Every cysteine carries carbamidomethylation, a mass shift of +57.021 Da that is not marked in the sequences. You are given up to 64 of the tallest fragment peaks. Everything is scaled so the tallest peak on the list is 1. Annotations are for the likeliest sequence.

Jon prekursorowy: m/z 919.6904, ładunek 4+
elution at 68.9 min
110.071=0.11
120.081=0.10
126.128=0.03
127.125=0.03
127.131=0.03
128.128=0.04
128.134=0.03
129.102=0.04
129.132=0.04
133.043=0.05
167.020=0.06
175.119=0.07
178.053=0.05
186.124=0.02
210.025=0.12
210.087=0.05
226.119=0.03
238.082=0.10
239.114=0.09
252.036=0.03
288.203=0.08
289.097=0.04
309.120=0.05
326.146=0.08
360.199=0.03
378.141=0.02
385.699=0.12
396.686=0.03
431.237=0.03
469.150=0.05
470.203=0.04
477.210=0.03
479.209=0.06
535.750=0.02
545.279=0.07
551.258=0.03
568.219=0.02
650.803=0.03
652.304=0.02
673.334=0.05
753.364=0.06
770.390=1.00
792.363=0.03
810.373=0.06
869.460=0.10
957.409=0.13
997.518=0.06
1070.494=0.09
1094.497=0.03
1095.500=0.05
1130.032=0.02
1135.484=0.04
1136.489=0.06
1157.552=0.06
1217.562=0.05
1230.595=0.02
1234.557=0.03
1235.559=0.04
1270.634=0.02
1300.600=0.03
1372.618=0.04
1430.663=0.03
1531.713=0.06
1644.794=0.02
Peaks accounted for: 175.119 = y1 +R, 360.199 = y3 +AN, 431.237 = y4 +A, 545.279 = y5 +N, 673.334 = y6 +Q, 770.390 = y7 +P, 385.699 = y7 2+, 869.460 = y8 +V, 997.518 = y9 +Q, 1157.552 = y10 +C, 1270.634 = y11 +L, 1430.663 = y12 +C, 1531.713 = y13 +T, 1644.794 = y14 +I, 1130.032 = y20 2+, 239.114 = b2 +TH, 326.146 = b3 +S, 551.258 = b5 +PQ, 652.304 = b6 +T, 810.373 = b8 +SA, 957.409 = b9 +M[+15.9949], 479.209 = b9 2+, 1070.494 = b10 +L, 535.750 = b10 2+, 1217.562 = b11 +F, 753.364 = y7-NH3, 792.363 = b8-H2O, 396.686 = b8-H2O 2+, 470.203 = b9-H2O 2+, 1300.600 = b12-H2O, 650.803 = b12-H2O 2+, 186.124 = internal-GK, 226.119 = internal-PQ, 289.097 = internal-CQ, 110.071 = imm H, 120.081 = imm F, 133.043 = imm C(cam)
Shortlist: {"THSPQTSAM[+15.9949]LFTVDNEAGKITCLCQVPQNAANR": 0.99}
Molecular formula: C152H247N47O53S3; Precursor mass error: +2.3 ppm; Backbone bonds with an ion: 22 of 32; From protein: Alanine--tRNA ligase, cytoplasmic (Aars1, Q8BGQ7); Taxon: Mus musculus; Measured neutral mass: 3674.732 Da; Residues whose order the peaks leave open: T1-H2, P4-Q5, S7-A8, T12-V13, D14-K19, A31-N32

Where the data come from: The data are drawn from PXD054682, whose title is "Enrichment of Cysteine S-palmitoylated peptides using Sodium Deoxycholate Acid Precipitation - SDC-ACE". Species in the dataset: Acyrthosiphon pisum and Mus musculus. Sample details: material: tissue membrane protein fraction (pooled TMT mix of six tissues); tmt channels: kidney, heart, brain, liver, brown adipose tissue, white adipose tissue (2 replicates each), tissue mixture; extract: SDC-ACE enriched de-palmitoylated peptides; method: TMTpro labelling, high pH RP fractionation, Orbitrap Exploris 480, HCD; fraction: high pH fraction 01. Peptides were produced with trypsin as the protease. Fragmentation type: HCD.